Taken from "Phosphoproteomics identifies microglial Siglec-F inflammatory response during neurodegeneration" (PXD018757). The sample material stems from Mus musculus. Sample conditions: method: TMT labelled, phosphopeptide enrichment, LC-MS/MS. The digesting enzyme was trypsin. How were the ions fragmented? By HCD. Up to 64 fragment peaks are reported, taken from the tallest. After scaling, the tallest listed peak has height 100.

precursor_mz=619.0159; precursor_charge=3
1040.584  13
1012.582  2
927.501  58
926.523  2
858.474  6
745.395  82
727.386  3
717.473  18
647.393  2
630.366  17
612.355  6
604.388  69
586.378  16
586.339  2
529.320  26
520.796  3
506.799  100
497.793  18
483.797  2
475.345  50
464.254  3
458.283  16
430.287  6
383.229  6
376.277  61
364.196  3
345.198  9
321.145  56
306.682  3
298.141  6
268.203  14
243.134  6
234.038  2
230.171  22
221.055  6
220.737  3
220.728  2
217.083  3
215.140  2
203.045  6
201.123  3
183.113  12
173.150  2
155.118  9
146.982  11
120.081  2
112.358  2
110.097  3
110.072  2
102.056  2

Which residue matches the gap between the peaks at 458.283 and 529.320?
A difference of 71.037 is observed; it matches alanine (A), residue mass 71.037.

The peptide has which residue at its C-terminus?
Lysine (K)

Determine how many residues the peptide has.
It has 12 residues.

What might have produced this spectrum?
#1 (tmt)-DLATDLS(ph)LIEVK(tmt) [99%]

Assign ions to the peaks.
* 745.395 = b5
* 604.388 = y3
* 376.277 = y1
* 927.501 = b7-H3PO4
* 475.345 = y2
* 529.320 = b3
* 230.171 = cleaved tag
* 717.473 = y4
* 630.366 = b4
* 458.283 = b2
* 586.378 = y3-H2O
* 1040.584 = b8-H3PO4
* 345.198 = b1
* 243.134 = int. IE
* 612.355 = b4-H2O
* 858.474 = b6
* 430.287 = a2
* 727.386 = b5-H2O
* 217.083 = int. TD
* 215.140 = int. IE-CO
* 102.056 = imm. E

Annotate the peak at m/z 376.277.
m/z: 376.277 | Ion: y1 | Description: the last residue (K), charge 1+

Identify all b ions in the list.
b1, b2, b3, b4, b5 and b6.

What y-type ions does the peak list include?
y1, y2, y3 and y4.